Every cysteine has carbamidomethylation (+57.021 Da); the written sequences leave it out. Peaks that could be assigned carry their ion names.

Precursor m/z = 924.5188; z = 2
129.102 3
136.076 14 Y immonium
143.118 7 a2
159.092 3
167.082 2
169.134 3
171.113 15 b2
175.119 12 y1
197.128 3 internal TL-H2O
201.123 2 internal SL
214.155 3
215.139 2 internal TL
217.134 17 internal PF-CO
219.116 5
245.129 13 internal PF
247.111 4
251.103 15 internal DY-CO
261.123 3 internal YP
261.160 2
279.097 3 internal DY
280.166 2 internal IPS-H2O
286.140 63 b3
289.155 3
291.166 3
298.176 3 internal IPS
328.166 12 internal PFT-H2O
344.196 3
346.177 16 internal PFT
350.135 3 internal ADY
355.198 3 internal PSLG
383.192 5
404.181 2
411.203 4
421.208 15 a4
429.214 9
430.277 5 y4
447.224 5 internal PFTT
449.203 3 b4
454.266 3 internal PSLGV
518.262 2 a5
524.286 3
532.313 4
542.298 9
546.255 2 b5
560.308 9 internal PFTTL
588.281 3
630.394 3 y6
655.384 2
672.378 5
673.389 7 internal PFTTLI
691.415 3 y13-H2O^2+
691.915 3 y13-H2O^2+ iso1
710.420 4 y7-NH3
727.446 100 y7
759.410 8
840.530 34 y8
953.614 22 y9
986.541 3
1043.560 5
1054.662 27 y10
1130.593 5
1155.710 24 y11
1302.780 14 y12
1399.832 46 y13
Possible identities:
#1 VADYPFTTLIPSLGVVR, 99%
Share of listed intensity explained: 84% | Bonds covered: 12 of 16 | Source protein: GTPase Obg (obg, B6EL43) | Protein positions: 186-202 | Observed mass: 1847.023 Da

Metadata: The sample under study is from Aliivibrio salmonicida LFI1238. Sample details: strain: LFI1238; medium: minimal medium with 1% beta-chitin as sole carbon source; time: mid-exponential phase. Digest: trypsin. Precursors were fragmented using HCD; instrument: Q Exactive.